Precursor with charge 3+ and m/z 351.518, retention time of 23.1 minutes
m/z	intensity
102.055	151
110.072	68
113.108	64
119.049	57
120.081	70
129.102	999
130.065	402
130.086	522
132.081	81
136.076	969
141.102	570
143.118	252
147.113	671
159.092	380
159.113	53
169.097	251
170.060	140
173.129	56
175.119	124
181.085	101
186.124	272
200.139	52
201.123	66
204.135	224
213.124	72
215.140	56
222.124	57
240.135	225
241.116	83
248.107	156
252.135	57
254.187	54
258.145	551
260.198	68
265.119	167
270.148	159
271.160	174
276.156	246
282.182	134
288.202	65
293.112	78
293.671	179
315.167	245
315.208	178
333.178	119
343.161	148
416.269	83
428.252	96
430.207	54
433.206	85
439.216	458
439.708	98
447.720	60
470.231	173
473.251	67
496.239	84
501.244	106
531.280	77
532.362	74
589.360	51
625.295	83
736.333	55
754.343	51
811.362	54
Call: IK[Carbamidomethyl]EWYEK
Confidence: low, 40%
Could also be: [Carbamidomethyl]-IKEWYEK, very low, 35%
Too few site-determining ions to place the modification firmly.
Fragment annotation for the leading candidate:
147.11: y1
276.16: y2
439.22: y3
625.30: y4
754.34: y5
470.23: y6++
428.25: b3
129.10: y1-H2O
130.09: y1-NH3
258.15: y2-H2O
736.33: y5-H2O
282.18: b2-NH3
141.10: b2-H2O++
265.12: internal-YE-CO
293.11: internal-YE
315.17: internal-K[Carbamidomethyl]E
501.24: internal-K[Carbamidomethyl]EW
102.06: immonium E
136.08: immonium Y
159.09: immonium W

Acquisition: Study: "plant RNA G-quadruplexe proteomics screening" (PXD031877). Organism(s): Arabidopsis thaliana. Biotin-RNA bound to streptavidin beads, pull-down from 7-day-old seedling lysate, elution by boiling in SDS loading buffer, SDS-PAGE, LC-MS/MS (Q Exactive HF-X), spectral counting. Sample details: material: 7-day-old seedling lysate. Digestion was done with trypsin. The mass spectrometer was Q Exactive HF-X.